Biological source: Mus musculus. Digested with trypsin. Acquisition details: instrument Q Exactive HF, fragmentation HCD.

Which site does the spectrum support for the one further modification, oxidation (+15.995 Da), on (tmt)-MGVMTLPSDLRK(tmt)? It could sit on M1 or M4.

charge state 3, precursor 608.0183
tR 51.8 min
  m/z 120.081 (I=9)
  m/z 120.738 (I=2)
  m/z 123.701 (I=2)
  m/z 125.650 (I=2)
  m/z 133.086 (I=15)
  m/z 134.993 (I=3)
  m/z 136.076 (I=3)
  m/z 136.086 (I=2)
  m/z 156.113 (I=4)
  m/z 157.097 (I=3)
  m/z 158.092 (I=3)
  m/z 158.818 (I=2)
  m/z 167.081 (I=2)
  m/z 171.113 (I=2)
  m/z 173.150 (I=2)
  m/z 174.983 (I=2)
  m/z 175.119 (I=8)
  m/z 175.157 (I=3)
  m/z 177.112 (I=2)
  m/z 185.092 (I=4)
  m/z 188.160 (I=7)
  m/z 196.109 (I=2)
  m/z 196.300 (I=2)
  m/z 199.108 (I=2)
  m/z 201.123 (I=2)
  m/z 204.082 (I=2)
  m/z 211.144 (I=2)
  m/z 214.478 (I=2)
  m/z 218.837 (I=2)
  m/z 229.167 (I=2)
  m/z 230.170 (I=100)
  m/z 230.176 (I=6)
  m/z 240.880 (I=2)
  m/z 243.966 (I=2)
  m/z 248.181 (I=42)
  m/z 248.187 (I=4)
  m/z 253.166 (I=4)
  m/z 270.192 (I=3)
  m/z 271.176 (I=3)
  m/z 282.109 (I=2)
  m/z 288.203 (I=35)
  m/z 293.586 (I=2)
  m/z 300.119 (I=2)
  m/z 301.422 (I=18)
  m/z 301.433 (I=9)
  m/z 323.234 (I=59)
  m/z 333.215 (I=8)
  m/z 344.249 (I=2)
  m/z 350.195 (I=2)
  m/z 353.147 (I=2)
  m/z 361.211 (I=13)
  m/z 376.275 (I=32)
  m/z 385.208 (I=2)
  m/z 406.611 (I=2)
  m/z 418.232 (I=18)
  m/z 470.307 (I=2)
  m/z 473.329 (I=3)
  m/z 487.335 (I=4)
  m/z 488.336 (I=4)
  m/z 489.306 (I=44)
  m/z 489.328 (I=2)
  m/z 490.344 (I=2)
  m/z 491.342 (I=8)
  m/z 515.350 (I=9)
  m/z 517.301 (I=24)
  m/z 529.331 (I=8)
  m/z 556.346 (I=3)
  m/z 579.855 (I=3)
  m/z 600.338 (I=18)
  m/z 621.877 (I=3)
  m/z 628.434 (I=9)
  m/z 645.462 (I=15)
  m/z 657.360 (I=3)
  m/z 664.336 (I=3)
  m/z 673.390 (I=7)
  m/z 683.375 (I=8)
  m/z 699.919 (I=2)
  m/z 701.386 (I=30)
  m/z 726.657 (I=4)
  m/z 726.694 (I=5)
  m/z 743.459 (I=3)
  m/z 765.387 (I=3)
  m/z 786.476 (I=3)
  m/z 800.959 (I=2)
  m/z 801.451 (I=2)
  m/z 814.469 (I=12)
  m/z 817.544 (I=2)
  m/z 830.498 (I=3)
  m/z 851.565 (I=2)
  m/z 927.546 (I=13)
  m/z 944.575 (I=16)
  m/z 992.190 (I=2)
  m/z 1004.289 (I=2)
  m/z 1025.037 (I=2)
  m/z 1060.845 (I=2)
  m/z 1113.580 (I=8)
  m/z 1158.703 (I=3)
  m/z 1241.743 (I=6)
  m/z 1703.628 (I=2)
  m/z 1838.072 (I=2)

The observation of b1 at 361.211, b2 at 418.232 and b3 at 517.301 is consistent with M4 and inconsistent with M1. With the modification at M4, the peptide reads (tmt)-MGVM(ox)TLPSDLRK(tmt).

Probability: 0.99
Fragment matches:
ion	m/z
y1	376.275
y3	645.462
y3++	323.234
y6	944.575
y7++	529.331
y8	1158.703
y8++	579.855
b1	361.211
b2	418.232
b3	517.301
b4	664.336
b5	765.387
y2-NH3	515.350
y3-NH3	628.434
y4-NH3	743.459
y5-NH3	830.498
y6-NH3	927.546
y9-CH4SO	1241.743
b4-CH4SO	600.338
b5-CH4SO	701.386
b6-CH4SO	814.469
b9-CH4SO	1113.580
a1	333.215
a3	489.306
internal-PSD-H2O	282.109
internal-PSD	300.119
whole tag	230.170